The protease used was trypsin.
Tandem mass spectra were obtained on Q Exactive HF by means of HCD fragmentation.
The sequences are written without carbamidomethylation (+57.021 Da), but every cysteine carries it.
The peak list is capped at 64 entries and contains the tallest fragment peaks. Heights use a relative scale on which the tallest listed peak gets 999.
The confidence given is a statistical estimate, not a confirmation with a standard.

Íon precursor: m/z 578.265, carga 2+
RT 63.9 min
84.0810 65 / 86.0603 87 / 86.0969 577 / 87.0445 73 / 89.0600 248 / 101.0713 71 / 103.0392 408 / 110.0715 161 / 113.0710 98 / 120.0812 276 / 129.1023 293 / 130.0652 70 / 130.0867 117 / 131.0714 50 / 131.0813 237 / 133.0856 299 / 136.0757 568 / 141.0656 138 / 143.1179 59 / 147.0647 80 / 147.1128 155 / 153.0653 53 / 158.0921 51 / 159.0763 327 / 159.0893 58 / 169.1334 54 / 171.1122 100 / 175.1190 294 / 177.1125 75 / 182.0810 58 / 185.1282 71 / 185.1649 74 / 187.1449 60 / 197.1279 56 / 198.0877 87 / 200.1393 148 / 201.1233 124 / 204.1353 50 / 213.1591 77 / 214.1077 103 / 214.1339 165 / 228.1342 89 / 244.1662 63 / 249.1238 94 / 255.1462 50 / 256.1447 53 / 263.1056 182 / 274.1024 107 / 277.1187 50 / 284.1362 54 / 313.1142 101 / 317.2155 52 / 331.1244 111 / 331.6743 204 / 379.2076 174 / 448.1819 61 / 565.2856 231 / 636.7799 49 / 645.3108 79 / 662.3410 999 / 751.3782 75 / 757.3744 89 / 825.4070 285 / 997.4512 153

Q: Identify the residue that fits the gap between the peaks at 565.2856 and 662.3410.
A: Between the peaks lies a gap of 97.0554, matching proline (P), for which the residue mass is 97.0528.

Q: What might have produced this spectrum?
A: GTGDYPWGFR, probability 0.99

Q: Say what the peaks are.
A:
y1 175.1190
y3 379.2076
y4 565.2856
y5 662.3410
y5^2 331.6743
y6 825.4070
y8 997.4512
b2 159.0763
b4 331.1244
y1-NH3 158.0921
y5-NH3 645.3108
b2-H2O 141.0656
b3-H2O 198.0877
b4-H2O 313.1142
a2 131.0813
internal TGD 274.1024
F immonium 120.0812
Y immonium 136.0757
W immonium 159.0893